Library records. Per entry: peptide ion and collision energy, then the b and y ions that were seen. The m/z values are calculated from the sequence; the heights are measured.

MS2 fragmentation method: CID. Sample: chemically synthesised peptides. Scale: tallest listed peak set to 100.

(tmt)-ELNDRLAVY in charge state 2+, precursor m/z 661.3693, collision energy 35
281.150	4 y2
352.187	2 y3
359.213	19 b1
429.238	34 b5^2
465.271	13 y4
472.297	11 b2
482.267	2 y8^2
485.780	11 b6^2
521.298	100 b7^2
570.832	77 b8^2
586.340	13 b3
621.372	78 y5
701.367	79 b4
736.399	4 y6
850.442	9 y7
857.468	2 b5
963.526	23 y8
1041.589	7 b7
1140.657	2 b8

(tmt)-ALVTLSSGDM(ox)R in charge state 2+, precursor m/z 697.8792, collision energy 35
301.207	6 b1
322.154	28 y2
414.291	9 b2
513.360	12 b3
581.235	1 y5
614.407	7 b4
668.267	5 y6
727.492	8 b5
781.351	3 y7
814.524	7 b6
882.399	8 y8
901.556	2 b7
958.577	1 b8
981.467	6 y9
1073.604	100 b9
1094.551	5 y10
1220.639	2 b10

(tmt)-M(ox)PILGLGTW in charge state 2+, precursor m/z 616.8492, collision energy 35
205.097	24 y1
306.145	12 y2
363.166	38 y3
377.206	9 b1
474.258	1 b2
476.250	8 y4
533.272	39 y5
587.342	40 b3
646.356	37 y6
700.427	53 b4
757.448	16 b5
856.493	8 y8
870.532	100 b6
927.553	20 b7
1028.601	39 b8

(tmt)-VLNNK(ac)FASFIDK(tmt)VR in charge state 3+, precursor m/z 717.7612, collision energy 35
274.187	3 y2
316.226	100 y3^2
329.239	20 b1
373.740	8 y4^2
420.761	60 b5^2
430.282	5 y5^2
442.323	15 b2
494.295	9 b6^2
503.816	11 y6^2
529.813	8 b7^2
547.332	19 y7^2
556.366	10 b3
573.329	6 b8^2
582.851	18 y8^2
631.445	23 y3
646.864	3 b9^2
656.385	17 y9^2
670.409	15 b4
703.406	9 b10^2
741.438	14 y10^2
746.472	21 y4
798.459	22 y11^2
840.514	53 b5
855.480	23 y12^2
859.556	21 y5
912.022	100 y13^2
939.548	33 b12^2
987.582	21 b6
989.082	61 b13^2
1006.625	14 y6
1058.620	12 b7
1093.657	26 y7
1145.652	5 b8
1164.694	22 y8
1292.720	3 b9
1311.762	13 y9
1405.804	2 b10
1520.831	34 b11

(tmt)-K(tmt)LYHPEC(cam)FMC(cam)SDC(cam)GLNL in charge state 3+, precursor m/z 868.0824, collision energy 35
432.291	5 b3^2
500.821	34 b4^2
576.281	5 y5
587.428	5 b1
613.869	16 b6^2
691.308	3 y6
693.884	13 b7^2
700.512	8 b2
767.418	16 b8^2
778.340	8 y7
832.938	50 b9^2
912.954	21 b10^2
938.371	5 y8
956.470	5 b11^2
1000.634	11 b4
1013.983	79 b12^2
1093.998	18 b13^2
1122.509	47 b14^2
1179.051	100 b15^2
1236.073	16 b16^2

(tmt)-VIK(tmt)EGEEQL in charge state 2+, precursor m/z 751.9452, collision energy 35
329.239	15 b1
442.323	9 b2
464.815	33 b4^2
493.326	4 b5^2
557.847	64 b6^2
622.369	100 b7^2
686.398	75 b8^2
799.581	7 b3
928.623	6 b4
985.645	2 b5
1061.568	20 y7
1114.687	7 b6
1174.652	26 y8
1243.730	8 b7

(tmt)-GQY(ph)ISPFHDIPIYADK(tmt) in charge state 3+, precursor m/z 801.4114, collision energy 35
281.674	1 y3^2
287.192	1 b1
363.205	1 y4^2
376.276	26 y1
415.250	2 b2
468.274	3 y6^2
491.303	5 y2
524.816	3 y7^2
562.340	9 y3
582.329	6 y8^2
620.292	19 b8^2
650.859	6 y9^2
658.280	6 b3
677.805	60 b9^2
724.393	5 y10^2
725.403	18 y4
734.347	100 b10^2
771.364	19 b4
772.919	47 y11^2
816.435	2 y12^2
838.487	5 y5
839.416	7 b12^2
858.396	11 b5
872.977	4 y13^2
920.947	8 b13^2
935.540	96 y6
955.449	2 b6
956.466	8 b14^2
994.492	3 y14^2
1013.979	11 b15^2
1048.624	8 y7
1058.521	4 y15^2
1102.517	8 b7
1163.651	6 y8
1239.576	1 b8
1300.710	1 y9
1354.603	3 b9
1447.778	2 y10
1467.687	4 b10

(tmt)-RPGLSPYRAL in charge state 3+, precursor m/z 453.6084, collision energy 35
132.102	2 y1
180.124	1 y3^2
193.639	5 b1^2
203.139	4 y2
270.676	11 b3^2
310.182	30 y5^2
327.218	8 b4^2
353.698	6 y6^2
359.240	4 y3
370.734	44 b5^2
386.271	100 b1
410.240	18 y7^2
419.261	3 b6^2
438.751	6 y8^2
487.277	20 y9^2
500.793	29 b7^2
522.303	18 y4
540.346	1 b3
578.843	3 b8^2
614.362	4 b9^2
619.356	69 y5
653.430	1 b4
706.388	23 y6
740.462	1 b5
819.472	2 y7
876.494	1 y8
973.547	5 y9

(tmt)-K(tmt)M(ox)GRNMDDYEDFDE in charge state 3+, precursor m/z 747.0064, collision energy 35
263.087	16 y2
410.156	3 y3
525.183	6 y4
587.428	3 b1
654.225	52 y5
711.865	71 b8^2
724.767	6 y11^2
793.397	10 b9^2
817.289	16 y6
826.796	3 y13^2
857.918	39 b10^2
915.432	100 b11^2
932.316	3 y7
988.966	55 b12^2
1046.479	45 b13^2
1047.343	10 y8

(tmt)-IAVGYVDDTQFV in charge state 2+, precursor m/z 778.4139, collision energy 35
265.155	25 y2
343.254	37 b1
414.291	25 b2
513.360	37 b3
724.315	25 y6
733.445	50 b5
823.383	25 y7
832.513	87 b6
947.540	12 b7
1043.468	25 y9
1062.567	25 b8
1163.615	25 b9
1213.573	25 y11
1291.673	100 b10

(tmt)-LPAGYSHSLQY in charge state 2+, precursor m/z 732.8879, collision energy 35
310.140	2 y2
343.254	8 b1
478.264	7 b7^2
511.344	2 b3
513.238	17 y9^2
521.780	23 b8^2
568.366	4 b4
578.322	13 b9^2
642.351	100 b10^2
647.315	3 y5
818.461	8 b6
954.432	2 y8
955.520	10 b7
1042.552	6 b8
1122.521	11 y10
1155.636	10 b9

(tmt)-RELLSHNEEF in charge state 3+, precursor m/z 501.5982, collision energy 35
166.086	8 y1
295.129	3 y2
483.290	47 b6^2
540.312	28 b7^2
604.833	58 b8^2
669.354	100 b9^2

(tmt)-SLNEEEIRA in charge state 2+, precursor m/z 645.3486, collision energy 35
246.156	1 y2
317.202	8 b1
359.240	71 y3
430.286	7 b2
488.283	17 y4
544.329	13 b3
600.825	25 b8^2
617.325	20 y5
673.372	26 b4
746.368	3 y6
802.414	34 b5
860.411	7 y7
931.457	100 b6
973.495	7 y8
1044.541	11 b7